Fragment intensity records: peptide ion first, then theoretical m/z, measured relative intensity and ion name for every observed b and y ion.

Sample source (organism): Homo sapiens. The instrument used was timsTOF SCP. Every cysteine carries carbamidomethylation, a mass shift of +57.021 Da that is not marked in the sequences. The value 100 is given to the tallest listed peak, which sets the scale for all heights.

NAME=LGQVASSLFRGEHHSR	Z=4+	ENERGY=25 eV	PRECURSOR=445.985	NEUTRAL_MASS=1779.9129
Peak m/z	Int. (%)	Annotation
200.109	50	y(3) 2+
262.151	43	y(2)
299.171	42	b(3)
398.240	41	b(4)
399.210	54	y(3)
469.277	51	b(5)
513.255	39	y(8) 2+
536.269	36	y(4)
613.313	39	y(10) 2+
656.829	80	y(11) 2+
692.347	100	y(12) 2+
722.333	56	y(6)
741.882	26	y(13) 2+

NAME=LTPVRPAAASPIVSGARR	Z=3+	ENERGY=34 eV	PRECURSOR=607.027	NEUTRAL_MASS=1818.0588
Peak m/z	Int. (%)	Annotation
531.309	67	b(11) 2+
546.311	58	y(5)
578.333	70	y(12) 2+
626.860	100	y(13) 2+
645.379	46	y(6)
802.971	89	y(16) 2+
855.516	54	y(8)
877.525	75	b(9)
964.557	19	b(10)

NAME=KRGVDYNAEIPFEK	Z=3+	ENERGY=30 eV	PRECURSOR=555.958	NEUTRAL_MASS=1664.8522
Peak m/z	Int. (%)	Annotation
276.155	19	y(2)
278.664	37	b(5) 2+
285.203	12	b(2)
317.184	31	y(5) 2+
360.195	33	b(6) 2+
417.217	36	b(7) 2+
417.224	33	y(7) 2+
423.224	30	y(3)
441.293	15	b(4)
452.735	20	b(8) 2+
474.245	28	y(8) 2+
517.257	22	b(9) 2+
520.277	100	y(4)
555.777	36	y(9) 2+
556.320	29	b(5)
573.799	27	b(10) 2+
622.325	14	b(11) 2+
633.361	31	y(5)
719.383	17	b(6)
762.403	37	y(6)
769.386	2	y(13) 2+
833.426	16	b(7)
833.440	30	y(7)
904.464	21	b(8)
947.483	5	y(8)
1033.506	16	b(9)

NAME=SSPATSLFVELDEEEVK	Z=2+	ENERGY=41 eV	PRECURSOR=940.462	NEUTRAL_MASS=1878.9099
Peak m/z	Int. (%)	Annotation
343.161	100	b(4)
375.224	74	y(3)
444.209	80	b(5)
504.266	39	y(4)
531.241	84	b(6)
633.309	39	y(5)
644.325	98	b(7)
748.336	40	y(6)
791.393	17	b(8)
861.420	34	y(7)
890.462	50	b(9)
990.463	75	y(8)
1019.504	62	b(10)
1089.531	95	y(9)
1236.599	42	y(10)
1349.683	9	y(11)
1537.763	37	y(13)

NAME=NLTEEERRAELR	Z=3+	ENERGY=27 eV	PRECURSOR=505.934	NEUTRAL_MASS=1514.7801
Peak m/z	Int. (%)	Annotation
288.203	49	y(2)
400.746	100	y(6) 2+
465.267	36	y(7) 2+
488.283	52	y(4)
514.760	46	b(8) 2+
529.789	41	y(8) 2+
587.267	28	b(5)
594.310	54	y(9) 2+
614.799	53	b(10) 2+
644.384	5	y(5)
644.834	69	y(10) 2+
716.310	27	b(6)

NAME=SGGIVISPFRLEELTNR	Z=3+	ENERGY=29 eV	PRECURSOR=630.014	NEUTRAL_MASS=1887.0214
Peak m/z	Int. (%)	Annotation
315.166	71	b(4)
414.235	25	b(5)
527.319	38	b(6)
632.336	28	y(5)
637.846	50	y(10) 2+
681.362	90	y(11) 2+
737.904	100	y(12) 2+
761.379	22	y(6)
787.438	45	y(13) 2+
843.981	42	y(14) 2+
872.491	52	y(15) 2+

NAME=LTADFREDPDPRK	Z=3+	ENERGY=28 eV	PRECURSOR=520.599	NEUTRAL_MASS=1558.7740
Peak m/z	Int. (%)	Annotation
215.139	22	b(2)
303.214	10	y(2)
306.677	26	y(5) 2+
364.190	19	y(6) 2+
400.267	100	y(3)
506.762	22	y(8) 2+
515.294	7	y(4)
580.296	40	y(9) 2+
612.346	12	y(5)
637.810	26	y(10) 2+
673.328	41	y(11) 2+
723.852	16	y(12) 2+
727.373	18	y(6)
833.415	10	b(7)
856.416	10	y(7)
948.442	4	b(8)

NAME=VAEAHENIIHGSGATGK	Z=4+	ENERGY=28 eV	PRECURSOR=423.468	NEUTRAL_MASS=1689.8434
Peak m/z	Int. (%)	Annotation
204.134	49	y(2)
305.182	56	y(3)
357.680	100	y(8) 2+
376.172	43	b(7) 2+
376.219	31	y(4)
414.222	58	y(9) 2+
433.241	55	y(5)
470.764	50	y(10) 2+
520.273	40	y(6)
577.294	71	y(7)
592.307	19	y(12) 2+
637.294	62	b(6)
696.355	29	y(14) 2+
714.353	52	y(8)
744.365	61	b(15) 2+
751.337	44	b(7)
827.437	29	y(9)
1054.564	21	y(11)
1183.607	23	y(12)